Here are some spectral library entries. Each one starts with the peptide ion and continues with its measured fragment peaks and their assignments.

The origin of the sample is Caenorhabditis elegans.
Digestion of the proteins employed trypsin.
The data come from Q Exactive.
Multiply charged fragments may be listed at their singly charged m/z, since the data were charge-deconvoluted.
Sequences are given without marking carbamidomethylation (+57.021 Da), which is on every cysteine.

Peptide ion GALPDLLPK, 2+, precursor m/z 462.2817
147.1124  9.3 (y1)
149.0448  2.8
152.0562  3.0
159.0914  1.8
167.0556  2.9
170.0598  1.8
197.1286  2.4
207.1125  15.8
213.0870  9.4 (int. PD)
226.1544  3.0 (y2-H2O)
235.1078  2.9
242.1499  6.3 (b3)
244.1654  47.4 (y2)
264.9165  1.4
299.1500  4.7
326.1705  41.9 (int. LPD)
327.1433  17.2
329.1490  2.4
357.2505  3.5 (y3)
359.0289  21.1
410.5232  1.1
411.2598  10.6
429.0897  7.9
439.2550  17.6 (int. LPDL)
441.7569  1.3
470.3344  9.8 (y4)
575.3373  2.0
585.3591  2.5 (y5)
682.4126  100.0 (y6)
688.4220  4.7
743.0726  1.2
P(correct): 0.99